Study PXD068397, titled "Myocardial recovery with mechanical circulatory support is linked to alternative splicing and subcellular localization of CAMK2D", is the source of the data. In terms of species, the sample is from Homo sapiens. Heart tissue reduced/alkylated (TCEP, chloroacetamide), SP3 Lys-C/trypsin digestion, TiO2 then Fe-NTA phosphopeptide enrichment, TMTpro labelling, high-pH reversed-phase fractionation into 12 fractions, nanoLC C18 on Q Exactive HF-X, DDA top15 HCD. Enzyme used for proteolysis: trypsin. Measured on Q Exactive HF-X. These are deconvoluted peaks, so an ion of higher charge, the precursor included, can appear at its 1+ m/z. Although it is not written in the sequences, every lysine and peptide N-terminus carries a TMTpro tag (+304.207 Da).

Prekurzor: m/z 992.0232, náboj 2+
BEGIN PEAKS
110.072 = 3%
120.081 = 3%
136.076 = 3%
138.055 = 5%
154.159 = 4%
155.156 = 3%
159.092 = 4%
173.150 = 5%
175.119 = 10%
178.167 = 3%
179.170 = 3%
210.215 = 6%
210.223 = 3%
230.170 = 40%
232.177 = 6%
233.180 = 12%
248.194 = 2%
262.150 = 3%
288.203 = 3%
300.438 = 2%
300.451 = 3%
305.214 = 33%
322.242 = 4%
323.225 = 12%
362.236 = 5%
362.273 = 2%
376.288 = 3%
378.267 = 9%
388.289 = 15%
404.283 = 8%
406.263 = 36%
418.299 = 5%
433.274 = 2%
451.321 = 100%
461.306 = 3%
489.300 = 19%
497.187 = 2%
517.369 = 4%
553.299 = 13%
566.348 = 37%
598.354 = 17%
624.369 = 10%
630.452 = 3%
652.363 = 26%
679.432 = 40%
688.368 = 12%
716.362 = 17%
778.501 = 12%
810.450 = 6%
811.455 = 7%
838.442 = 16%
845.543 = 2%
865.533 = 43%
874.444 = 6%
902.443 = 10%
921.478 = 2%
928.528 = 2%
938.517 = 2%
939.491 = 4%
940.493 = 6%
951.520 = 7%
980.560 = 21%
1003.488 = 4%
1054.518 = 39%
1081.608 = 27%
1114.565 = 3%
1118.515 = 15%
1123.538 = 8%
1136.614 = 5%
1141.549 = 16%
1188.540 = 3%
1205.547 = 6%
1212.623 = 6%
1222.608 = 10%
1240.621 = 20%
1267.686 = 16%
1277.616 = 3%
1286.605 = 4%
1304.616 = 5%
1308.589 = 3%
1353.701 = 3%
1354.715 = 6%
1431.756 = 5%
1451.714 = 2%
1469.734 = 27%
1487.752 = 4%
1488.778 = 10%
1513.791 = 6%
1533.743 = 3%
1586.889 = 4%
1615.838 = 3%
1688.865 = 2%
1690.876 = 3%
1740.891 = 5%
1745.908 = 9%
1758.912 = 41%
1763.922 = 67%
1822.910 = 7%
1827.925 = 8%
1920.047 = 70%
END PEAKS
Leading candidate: TM[Oxidation]YWTDSVLDK (confidence 0.99)
Chemical formula: C77[13C]14H141N15[15N]4O27S
Cleavages seen: 10 of 10
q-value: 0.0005
Species: Homo sapiens
Observed mass: 1982.032 Da
Matched peaks:
- imm(Y), 136.076
- imm(W), 159.092
- whole tag, 305.214
- a1, 378.267
- b1, 406.263
- y5^2, 433.274
- y1, 451.321
- b2-CH4SO, 489.300
- M[Oxidation]YW internal, 497.187
- b2, 553.299
- y2, 566.348
- b3-CH4SO, 652.363
- y3, 679.432
- a3, 688.368
- b3, 716.362
- y4, 778.501
- b4-CH4SO, 838.442
- y5, 865.533
- a4, 874.444
- b4, 902.443
- b5-CH4SO, 939.491
- y6, 980.560
- b5, 1003.488
- b6-CH4SO, 1054.518
- y7, 1081.608
- b6, 1118.515
- b7-CH4SO, 1141.549
- b7, 1205.547
- b8-CH4SO, 1240.621
- y8, 1267.686
- b8-H2O, 1286.605
- b8, 1304.616
- b9-CH4SO, 1353.701
- y10-CH4SO, 1513.791